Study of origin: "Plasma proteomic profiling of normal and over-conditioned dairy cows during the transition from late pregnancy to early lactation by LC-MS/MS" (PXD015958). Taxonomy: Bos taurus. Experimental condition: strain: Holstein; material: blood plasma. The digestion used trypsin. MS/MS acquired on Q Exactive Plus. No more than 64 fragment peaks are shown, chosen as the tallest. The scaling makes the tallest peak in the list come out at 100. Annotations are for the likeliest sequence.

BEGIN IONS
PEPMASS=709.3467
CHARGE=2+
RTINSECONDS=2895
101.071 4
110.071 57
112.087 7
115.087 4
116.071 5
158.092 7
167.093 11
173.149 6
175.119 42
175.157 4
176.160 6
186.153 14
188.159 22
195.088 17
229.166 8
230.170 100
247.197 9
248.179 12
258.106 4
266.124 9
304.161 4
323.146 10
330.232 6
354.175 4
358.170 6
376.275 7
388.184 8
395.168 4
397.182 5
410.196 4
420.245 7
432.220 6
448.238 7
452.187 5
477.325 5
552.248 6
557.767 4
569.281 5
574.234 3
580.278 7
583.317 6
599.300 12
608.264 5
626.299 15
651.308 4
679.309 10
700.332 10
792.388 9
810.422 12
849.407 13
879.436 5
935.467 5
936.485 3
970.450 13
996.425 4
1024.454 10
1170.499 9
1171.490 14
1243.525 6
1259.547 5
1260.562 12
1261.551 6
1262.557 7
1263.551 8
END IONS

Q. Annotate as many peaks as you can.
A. 175.119 y1 | 304.161 y2 | 432.220 y3 | 569.281 y4 | 626.299 y5 | 810.422 y7 | 970.450 y8 | 448.238 b1 | 608.264 b2 | 679.309 b3 | 792.388 b4 | 849.407 b5 | 557.767 b7(2+) | 158.092 y1-NH3 | 552.248 y4-NH3 | 420.245 a1 | 580.278 a2 | 651.308 a3 | 700.332 parent-H2O(2+) | 323.146 int GHQ | 395.168 int HQE | 452.187 int GHQE | 101.071 Imm-Q | 110.071 Imm-H | 112.087 Imm-R-NH3 | 230.170 whole tag

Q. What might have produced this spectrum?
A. {"(+229.16)-W(+31.99)C(+57.02)AIGHQER": "90%"}

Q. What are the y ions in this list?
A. y1, y2, y3, y4, y5, y7 and y8.